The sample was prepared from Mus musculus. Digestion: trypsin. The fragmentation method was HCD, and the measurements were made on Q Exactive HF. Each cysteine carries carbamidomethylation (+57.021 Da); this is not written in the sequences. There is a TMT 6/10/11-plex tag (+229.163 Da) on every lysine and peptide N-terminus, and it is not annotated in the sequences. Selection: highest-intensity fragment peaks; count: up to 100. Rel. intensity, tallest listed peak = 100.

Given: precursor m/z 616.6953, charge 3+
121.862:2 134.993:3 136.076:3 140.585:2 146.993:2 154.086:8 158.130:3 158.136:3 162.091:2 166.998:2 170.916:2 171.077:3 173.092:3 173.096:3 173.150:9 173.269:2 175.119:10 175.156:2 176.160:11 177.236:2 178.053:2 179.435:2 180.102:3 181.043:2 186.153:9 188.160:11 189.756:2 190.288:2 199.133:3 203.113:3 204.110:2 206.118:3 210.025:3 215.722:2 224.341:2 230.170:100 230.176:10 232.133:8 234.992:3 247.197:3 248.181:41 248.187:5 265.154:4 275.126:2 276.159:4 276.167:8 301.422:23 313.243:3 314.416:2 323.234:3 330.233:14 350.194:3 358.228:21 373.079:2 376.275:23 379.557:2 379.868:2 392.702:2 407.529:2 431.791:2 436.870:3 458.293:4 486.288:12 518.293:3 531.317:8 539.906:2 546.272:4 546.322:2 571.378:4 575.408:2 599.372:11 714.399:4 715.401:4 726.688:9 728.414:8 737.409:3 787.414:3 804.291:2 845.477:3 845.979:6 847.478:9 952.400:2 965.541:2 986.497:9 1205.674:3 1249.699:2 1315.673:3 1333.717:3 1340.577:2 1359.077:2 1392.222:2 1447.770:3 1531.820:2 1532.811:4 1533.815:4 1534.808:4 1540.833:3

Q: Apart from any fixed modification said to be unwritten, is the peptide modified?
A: No, none to report.

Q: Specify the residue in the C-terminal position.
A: Residue: lysine (K).

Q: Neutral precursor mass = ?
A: Result 1847.064 Da; calc: (m/z − 1.00728) × 3.

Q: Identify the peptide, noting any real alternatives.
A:
1. QQLEEEEKK, very likely

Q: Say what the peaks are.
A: 230.170: whole tag | 330.233: a(1) | 358.228: b(1) | 376.275: y(1) | 431.791: y(3)²⁺ | 458.293: a(2) | 486.288: b(2) | 571.378: a(3) | 599.372: b(3) | 728.414: b(4) | 737.409: y(8)-NH3²⁺ | 986.497: b(6) | 1249.699: y(6)

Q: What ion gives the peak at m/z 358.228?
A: The ion b(1) gives the peak at m/z 358.228; it corresponds to the first residue (Q), charge 1+.

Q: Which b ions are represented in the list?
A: b1, b2, b3, b4 and b6.

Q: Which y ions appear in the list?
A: y1, y3 and y6.